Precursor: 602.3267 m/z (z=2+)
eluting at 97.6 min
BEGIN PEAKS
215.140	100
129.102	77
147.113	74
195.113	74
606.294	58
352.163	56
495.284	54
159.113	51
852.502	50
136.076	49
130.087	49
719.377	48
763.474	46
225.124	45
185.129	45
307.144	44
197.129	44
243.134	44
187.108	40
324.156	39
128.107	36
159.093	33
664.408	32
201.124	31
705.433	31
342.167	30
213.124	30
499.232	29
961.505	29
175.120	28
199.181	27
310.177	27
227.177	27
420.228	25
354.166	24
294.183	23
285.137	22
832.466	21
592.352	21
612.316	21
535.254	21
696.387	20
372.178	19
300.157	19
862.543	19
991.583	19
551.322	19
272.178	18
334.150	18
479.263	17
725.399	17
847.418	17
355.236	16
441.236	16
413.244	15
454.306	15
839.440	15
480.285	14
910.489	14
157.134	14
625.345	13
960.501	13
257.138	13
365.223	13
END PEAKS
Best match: DVHFILNAFK
P(correct): 90%
Other possibilities: none found
Formula: C58H86N14O14
Share of listed intensity explained: 32%
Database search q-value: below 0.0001
Protein match: Uncharacterized protein (A0A8R2AM72)
Stretches of unproven order: D1-V2
Ions assigned:
y1-H2O 129.102
y1-NH3 130.087
y1 147.113
a2 187.108
y2 294.183
b3-H2O 334.150
b3 352.163
y3 365.223
b7²⁺ 420.228
y4 479.263
y8²⁺ 495.284
b4 499.232
y5 592.352
b5 612.316
y6 705.433
b6 725.399
b7 839.440
y7 852.502
b8 910.489
Probably co-isolated: ELELIADLC(cam)K/2 at m/z 602.32, with b2 243.134, y2 307.144, b3 372.178, y4 535.254, y5 606.294, y6 719.377, y7 832.466, y8 961.505

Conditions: Derived from Bombyx mori. Experimental condition: material: whole animal; time: pupa, day 3 post-pupation; stage: pupa. The digest was prepared with trypsin. Data were collected with HCD fragmentation on Orbitrap Exploris 480.